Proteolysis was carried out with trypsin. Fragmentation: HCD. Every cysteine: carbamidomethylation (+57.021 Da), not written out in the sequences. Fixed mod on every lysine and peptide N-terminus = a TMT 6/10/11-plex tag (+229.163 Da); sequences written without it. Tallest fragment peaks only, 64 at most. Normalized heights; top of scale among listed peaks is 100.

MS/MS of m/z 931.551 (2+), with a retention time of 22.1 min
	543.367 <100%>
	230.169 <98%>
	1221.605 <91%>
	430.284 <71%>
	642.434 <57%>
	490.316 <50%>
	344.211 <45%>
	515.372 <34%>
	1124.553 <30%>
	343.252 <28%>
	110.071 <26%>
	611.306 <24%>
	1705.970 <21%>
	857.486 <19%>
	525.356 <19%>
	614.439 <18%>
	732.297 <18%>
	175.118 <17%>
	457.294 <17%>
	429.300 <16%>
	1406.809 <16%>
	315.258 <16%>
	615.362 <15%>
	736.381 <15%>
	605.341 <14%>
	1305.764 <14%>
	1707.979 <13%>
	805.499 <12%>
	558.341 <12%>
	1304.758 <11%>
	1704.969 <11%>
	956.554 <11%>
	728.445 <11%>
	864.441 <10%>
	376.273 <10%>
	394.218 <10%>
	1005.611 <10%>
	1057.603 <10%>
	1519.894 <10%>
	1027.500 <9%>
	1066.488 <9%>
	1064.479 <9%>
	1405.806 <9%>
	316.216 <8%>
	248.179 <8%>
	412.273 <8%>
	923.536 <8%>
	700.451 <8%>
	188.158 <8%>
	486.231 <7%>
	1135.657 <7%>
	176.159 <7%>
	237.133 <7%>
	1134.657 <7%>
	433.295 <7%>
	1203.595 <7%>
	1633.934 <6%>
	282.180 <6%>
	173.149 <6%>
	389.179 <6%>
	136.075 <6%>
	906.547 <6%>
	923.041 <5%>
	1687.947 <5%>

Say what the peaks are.
175.118: y1 +R | 805.499: y7 | 906.547: y8 +T | 1005.611: y9 +V | 1134.657: y10 +E | 1304.758: y12 +GL | 1405.806: y13 +T | 344.211: b1 +N | 457.294: b2 +L | 558.341: b3 +T | 615.362: b4 +G | 728.445: b5 +L | 857.486: b6 +E | 956.554: b7 +V | 1057.603: b8 +T | 394.218: y3-NH3 | 316.216: a1 | 429.300: a2 | 700.451: a5 | 923.041: precursor-NH3^2 | 282.180: int. PAL | 110.071: immonium H | 230.169: intact tag | 923.536: precursor-NH3^2 iso1 | 1135.657: y10 iso1 | 1305.764: y12 iso1

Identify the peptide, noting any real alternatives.
NLTGLEVTPALLHVR
Estimated confidence: 0.99

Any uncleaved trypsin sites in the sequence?
Zero missed sites.

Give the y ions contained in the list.
y1, y7, y8, y9, y10, y12 and y13.

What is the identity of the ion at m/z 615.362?
Peak at m/z 615.362, assigned b4: the first 4 residues (NLTG), charge 1+.

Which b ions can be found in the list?
b1, b2, b3, b4, b5, b6, b7 and b8.